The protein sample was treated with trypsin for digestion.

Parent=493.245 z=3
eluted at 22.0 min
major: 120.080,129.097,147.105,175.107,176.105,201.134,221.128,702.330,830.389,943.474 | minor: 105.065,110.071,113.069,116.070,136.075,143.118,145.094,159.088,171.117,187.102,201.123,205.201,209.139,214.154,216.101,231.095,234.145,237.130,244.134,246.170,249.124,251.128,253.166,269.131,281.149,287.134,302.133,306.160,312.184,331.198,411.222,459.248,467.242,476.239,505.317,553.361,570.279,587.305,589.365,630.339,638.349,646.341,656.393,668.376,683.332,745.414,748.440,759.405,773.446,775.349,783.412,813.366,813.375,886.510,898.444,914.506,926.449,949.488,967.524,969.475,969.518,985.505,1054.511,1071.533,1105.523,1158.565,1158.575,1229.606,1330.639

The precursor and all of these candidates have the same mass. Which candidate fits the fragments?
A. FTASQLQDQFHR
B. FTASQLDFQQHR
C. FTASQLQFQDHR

A: FTASQLQDQFHR.

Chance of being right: 99%
What each peak is:
y(3)	459.248
y(4)	587.305
y(5)	702.330
y(6)	830.389
y(7)	943.474
y(8)	1071.533
y(9)	1158.565
y(10)	1229.606
y(11)	1330.639
b(2)	249.124
y(4)-NH3	570.279
y(6)-NH3	813.366
y(7)-NH3	926.449
y(8)-NH3	1054.511
a(2)	221.128
internal ASQ	287.134
imm H	110.071
imm F	120.080